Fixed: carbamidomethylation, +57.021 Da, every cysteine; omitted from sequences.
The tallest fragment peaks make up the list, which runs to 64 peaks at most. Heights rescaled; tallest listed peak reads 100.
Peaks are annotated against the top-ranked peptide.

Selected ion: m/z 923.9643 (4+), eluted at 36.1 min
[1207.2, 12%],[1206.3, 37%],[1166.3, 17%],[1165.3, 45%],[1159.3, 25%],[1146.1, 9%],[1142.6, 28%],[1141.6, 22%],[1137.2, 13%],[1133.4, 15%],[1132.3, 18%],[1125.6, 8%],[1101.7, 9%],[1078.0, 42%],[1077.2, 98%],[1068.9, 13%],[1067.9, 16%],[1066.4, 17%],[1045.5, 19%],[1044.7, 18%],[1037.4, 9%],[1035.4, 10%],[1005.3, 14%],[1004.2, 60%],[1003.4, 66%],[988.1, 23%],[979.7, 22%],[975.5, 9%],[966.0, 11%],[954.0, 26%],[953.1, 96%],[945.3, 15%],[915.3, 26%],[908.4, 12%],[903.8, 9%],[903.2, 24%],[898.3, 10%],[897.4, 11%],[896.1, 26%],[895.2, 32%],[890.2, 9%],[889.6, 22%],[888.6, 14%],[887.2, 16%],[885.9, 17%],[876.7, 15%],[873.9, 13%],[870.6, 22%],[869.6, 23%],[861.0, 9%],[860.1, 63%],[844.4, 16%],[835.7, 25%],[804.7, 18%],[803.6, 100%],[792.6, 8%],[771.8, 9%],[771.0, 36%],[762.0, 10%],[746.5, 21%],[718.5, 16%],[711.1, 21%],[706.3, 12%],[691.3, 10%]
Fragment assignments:
  803.6 y15^2
  860.1 y16^2
  1003.4 y19^2
  1077.2 y20^2
  1141.6 y21^2
  1206.3 y22^2
  1165.3 y31^3
  691.3 b6
  1066.4 b9
  771.0 b13^2
  988.1 b17^2
  1101.7 b19^2
  1137.2 b20^2
  895.2 b15^2 or y17^2
Sequence: SITFNKPMFSEEEFTDALNAQDLQVGVHGVQLK
Certainty: 90%
Modifications: none
Chemical formula: C164H254N42O53S
Bond coverage: 11 of 32
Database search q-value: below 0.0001
Measured neutral mass: 3691.828 Da

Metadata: Origin (species): Eubacterium limosum. enzyme=trypsin. MS used: Orbitrap Fusion. Low-resolution MS/MS; allow 0.5 m/z on fragment masses.